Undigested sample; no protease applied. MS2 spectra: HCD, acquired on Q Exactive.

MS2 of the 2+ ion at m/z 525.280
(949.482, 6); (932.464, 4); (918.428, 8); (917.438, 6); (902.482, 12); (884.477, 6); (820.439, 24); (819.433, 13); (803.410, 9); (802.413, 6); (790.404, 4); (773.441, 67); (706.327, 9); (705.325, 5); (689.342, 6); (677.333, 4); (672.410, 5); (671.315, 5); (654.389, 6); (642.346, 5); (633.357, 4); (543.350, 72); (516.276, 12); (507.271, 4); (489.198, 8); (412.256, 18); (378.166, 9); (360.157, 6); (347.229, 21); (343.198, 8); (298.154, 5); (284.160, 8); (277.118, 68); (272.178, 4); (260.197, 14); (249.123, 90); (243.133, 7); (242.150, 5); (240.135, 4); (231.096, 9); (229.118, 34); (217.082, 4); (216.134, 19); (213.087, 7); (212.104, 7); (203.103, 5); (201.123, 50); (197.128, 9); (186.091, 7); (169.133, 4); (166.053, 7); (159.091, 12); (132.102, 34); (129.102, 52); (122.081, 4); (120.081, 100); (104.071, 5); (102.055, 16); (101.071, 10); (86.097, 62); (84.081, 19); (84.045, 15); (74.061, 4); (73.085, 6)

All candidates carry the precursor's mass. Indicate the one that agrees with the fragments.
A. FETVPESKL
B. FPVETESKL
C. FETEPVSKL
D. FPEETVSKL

Answer: C
b and y ions that find a matching peak: 7 for A, 4 for B, 9 for C and 4 for D.

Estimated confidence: 99%
Peak annotations: 132.102: y1; 260.197: y2; 347.229: y3; 543.350: y5; 272.178: y5^2; 773.441: y7; 902.482: y8; 277.118: b2; 378.166: b3; 884.477: y8-H2O; 360.157: b3-H2O; 489.198: b4-H2O; 249.123: a2; 516.276: parent-H2O^2; 169.133: int. PV-CO; 197.128: int. PV; 203.103: int. ET-CO; 213.087: int. ET-H2O; 216.134: int. SK; 231.096: int. ET; 284.160: int. PVS; 412.256: int. PVSK; 74.061: immonium T; 84.045: immonium E-H2O; 84.081: immonium K-NH3; 86.097: immonium L/I; 102.055: immonium E; 120.081: immonium F